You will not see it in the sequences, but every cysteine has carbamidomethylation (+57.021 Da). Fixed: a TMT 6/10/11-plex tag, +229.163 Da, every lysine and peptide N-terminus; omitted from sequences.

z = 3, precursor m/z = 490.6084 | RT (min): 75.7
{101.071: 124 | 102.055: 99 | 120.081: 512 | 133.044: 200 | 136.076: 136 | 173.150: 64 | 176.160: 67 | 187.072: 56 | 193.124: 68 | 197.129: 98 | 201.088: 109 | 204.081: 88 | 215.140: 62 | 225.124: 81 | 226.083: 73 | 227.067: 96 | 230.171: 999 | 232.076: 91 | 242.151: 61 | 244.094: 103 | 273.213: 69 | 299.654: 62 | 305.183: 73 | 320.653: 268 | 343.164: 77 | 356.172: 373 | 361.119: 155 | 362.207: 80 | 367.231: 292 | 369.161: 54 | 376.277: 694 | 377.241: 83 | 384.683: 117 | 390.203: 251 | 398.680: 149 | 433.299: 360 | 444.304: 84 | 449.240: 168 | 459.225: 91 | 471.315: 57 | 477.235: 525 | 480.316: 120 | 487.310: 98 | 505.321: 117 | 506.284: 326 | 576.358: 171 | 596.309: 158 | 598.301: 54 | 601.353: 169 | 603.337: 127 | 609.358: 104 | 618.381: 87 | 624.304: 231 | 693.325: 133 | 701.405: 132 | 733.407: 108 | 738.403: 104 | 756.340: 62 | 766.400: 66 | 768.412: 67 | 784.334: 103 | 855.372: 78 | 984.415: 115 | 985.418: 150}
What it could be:
1. FEPYQAEK, probability 99%
Mods: only the fixed ones
Elemental formula: C63[13C]8H106N12[15N]2O19
Share of listed intensity explained: 36%
Cleavages seen: 7 of 7
Protein match: Carboxyl-terminal protease (Dhaf_4427, B8FVN0)
Residues: 267-274
Protein's organism: Desulfitobacterium hafniense
Observed mass: 1468.803 Da
Ion assignments: 376.277 is y1 +K, 505.321 is y2 +E, 576.358 is y3 +A, 377.241 is b1 +F, 506.284 is b2 +E, 603.337 is b3 +P, 766.400 is b4 +Y, 487.310 is y2-H2O, 738.403 is a4, 101.071 is imm Q, 102.055 is imm E, 120.081 is imm F, 136.076 is imm Y, 230.171 is intact tag

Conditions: Sample organism: Desulfitobacterium hafniense DCB-2. Conditions of this sample: strain: DCB-2; material: cells; extract: OFF-Gel peptide fraction; fraction: 02. For digestion, trypsin was used. Recorded with HCD fragmentation (instrument: Orbitrap Fusion Lumos).